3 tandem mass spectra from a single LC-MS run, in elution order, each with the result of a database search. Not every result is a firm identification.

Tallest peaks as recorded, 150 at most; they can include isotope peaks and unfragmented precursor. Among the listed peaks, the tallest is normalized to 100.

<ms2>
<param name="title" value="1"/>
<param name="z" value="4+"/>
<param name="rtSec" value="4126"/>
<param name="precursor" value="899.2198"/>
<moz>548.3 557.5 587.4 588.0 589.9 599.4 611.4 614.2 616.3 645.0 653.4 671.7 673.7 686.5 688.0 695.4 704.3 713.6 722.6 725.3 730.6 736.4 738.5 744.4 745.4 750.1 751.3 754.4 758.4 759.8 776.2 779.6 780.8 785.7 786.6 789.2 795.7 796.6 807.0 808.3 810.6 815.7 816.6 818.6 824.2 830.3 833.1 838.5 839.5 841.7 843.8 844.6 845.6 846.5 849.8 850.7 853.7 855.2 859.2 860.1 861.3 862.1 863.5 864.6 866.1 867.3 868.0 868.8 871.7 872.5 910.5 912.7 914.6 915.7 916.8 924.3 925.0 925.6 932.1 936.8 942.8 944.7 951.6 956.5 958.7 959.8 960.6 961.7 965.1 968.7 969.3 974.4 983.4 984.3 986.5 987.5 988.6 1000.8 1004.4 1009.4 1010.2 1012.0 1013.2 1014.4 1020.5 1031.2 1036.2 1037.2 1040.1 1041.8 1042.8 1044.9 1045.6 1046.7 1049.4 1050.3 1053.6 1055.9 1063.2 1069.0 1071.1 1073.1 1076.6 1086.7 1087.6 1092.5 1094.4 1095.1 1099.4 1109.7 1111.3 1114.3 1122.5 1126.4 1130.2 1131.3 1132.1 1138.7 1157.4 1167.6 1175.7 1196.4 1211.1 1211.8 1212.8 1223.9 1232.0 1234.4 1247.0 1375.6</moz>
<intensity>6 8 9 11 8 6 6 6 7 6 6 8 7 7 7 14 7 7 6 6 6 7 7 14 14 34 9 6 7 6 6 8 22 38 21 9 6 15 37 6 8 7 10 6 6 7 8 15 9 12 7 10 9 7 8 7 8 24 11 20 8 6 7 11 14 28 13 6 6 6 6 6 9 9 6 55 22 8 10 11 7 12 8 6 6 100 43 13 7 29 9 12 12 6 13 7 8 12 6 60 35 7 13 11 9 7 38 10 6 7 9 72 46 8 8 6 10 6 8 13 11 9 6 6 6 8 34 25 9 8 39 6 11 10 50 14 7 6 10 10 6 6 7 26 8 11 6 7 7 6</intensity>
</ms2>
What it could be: {"EKGSVMIQNNAYAVAVAN(+0.98)YAPNLSKDPVLSTISK": 0.35, "EKGSVMIQNNAYAVAVANYAPN(+0.98)LSKDPVLSTISK": 0.10, "anything else": 0.55}
These differ only in where the modification sits.
Fragment ions, assuming the first: 588.0 is y11 2+, 745.4 is b7, 750.1 is y14 2+, 785.7 is y15 2+, 838.5 is b16 2+, 844.6 is y8, 924.3 is y17 2+, 959.8 is y18 2+ or y9, 1009.4 is y19 2+, 1013.2 is b19 2+, 1044.9 is y20 2+, 1087.6 is y10, 1094.4 is y21 2+ or y31 3+, 1130.2 is y22 2+, 1211.8 is y23 2+

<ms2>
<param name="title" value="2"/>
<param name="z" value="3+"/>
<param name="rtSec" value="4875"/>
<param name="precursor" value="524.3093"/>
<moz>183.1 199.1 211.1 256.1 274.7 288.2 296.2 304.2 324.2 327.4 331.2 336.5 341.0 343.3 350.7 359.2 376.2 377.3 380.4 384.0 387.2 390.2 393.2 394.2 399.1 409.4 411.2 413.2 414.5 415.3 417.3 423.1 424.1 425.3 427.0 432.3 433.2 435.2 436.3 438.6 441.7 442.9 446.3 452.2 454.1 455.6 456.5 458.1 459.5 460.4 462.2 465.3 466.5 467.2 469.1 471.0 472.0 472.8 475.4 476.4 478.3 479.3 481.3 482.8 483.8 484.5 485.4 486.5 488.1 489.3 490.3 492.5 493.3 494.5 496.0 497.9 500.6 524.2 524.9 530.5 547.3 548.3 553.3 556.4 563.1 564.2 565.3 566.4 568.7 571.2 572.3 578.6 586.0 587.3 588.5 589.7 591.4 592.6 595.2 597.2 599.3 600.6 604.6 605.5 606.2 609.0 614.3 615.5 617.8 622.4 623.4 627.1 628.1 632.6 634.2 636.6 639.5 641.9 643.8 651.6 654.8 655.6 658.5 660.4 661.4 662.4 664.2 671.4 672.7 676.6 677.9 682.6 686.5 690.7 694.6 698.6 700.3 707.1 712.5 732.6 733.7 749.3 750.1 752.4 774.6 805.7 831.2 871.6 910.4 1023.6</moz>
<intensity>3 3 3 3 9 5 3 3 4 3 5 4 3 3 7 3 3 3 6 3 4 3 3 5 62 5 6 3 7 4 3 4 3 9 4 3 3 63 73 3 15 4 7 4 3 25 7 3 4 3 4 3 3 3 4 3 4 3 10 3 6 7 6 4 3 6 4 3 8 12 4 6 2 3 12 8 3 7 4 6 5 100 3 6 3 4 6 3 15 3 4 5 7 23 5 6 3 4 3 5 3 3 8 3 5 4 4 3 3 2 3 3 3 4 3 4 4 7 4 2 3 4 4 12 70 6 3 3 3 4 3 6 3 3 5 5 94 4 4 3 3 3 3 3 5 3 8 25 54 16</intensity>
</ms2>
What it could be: {"(+27.99)-LREC(+57.02)LPLIIFLR": 0.75, "anything else": 0.25}
Fragment ions: 274.7 is y4 2+, 288.2 is y2, 399.1 is b6 2+ or a3, 435.2 is y3, 436.3 is y7 2+, 455.6 is b7 2+, 548.3 is y4, 568.7 is b9 2+, 587.3 is b4, 661.4 is y5, 662.4 is y5 M+1, 700.3 is b5, 871.6 is y7, 910.4 is b7, 1023.6 is b8

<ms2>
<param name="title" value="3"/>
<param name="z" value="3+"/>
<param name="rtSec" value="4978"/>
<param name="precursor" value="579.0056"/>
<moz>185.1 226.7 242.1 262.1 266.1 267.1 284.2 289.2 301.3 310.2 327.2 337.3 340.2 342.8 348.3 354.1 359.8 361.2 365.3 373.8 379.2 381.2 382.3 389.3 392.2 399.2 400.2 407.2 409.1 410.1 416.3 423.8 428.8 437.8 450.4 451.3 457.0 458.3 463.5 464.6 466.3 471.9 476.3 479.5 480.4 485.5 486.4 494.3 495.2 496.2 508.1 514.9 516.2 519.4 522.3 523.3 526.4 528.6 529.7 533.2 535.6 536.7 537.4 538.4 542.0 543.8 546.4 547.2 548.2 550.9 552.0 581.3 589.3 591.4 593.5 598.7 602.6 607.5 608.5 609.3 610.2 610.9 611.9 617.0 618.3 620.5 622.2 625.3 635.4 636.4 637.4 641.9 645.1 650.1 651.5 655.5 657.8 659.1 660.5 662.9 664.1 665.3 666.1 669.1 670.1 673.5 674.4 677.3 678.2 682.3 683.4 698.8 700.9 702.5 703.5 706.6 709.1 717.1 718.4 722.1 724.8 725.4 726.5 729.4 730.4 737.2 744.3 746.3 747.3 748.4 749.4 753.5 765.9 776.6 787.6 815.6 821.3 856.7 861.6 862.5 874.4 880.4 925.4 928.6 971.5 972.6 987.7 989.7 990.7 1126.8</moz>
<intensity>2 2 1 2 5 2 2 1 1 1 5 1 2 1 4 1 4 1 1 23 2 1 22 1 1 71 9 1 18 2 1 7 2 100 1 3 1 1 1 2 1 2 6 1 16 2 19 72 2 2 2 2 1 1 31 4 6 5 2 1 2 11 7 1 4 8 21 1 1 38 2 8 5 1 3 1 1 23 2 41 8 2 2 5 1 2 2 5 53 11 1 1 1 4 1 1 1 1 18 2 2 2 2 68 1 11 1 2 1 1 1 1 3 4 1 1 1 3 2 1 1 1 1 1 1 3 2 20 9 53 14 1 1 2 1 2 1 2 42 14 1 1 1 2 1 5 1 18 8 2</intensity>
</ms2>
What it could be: {"(+27.99)-RVDPLHQLILLFSR": 0.85, "anything else": 0.15}
Fragment ions: 266.1 is b2-H2O, 373.8 is b6 2+, 399.2 is b3, 400.2 is b3 M+1, 409.1 is y3, 410.1 is y3 M+1, 437.8 is b7 2+, 494.3 is b8 2+, 522.3 is y4, 523.3 is y4 M+1, 550.9 is b9 2+, 581.3 is a5, 607.5 is b10 2+, 609.3 is b5, 610.2 is b5 M+1, 635.4 is y5, 636.4 is y5 M+1, 669.1 is y11 2+, 746.3 is b6, 747.3 is b6 M+1, 748.4 is y6, 749.4 is y6 M+1, 861.6 is y7, 862.5 is y7 M+1, 972.6 is y8-NH3, 989.7 is y8, 990.7 is y8 M+1

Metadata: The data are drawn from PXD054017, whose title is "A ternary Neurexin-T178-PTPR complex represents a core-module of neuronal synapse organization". Species in the dataset: Mus musculus and Rattus norvegicus. Conditions of this sample: material: brain membrane fraction; treatment: affinity purification with anti-GBRG2; method: Orbitrap Elite, CID top10. Proteolysis was carried out with trypsin. The fragment scans are low resolution (about ±0.5 m/z).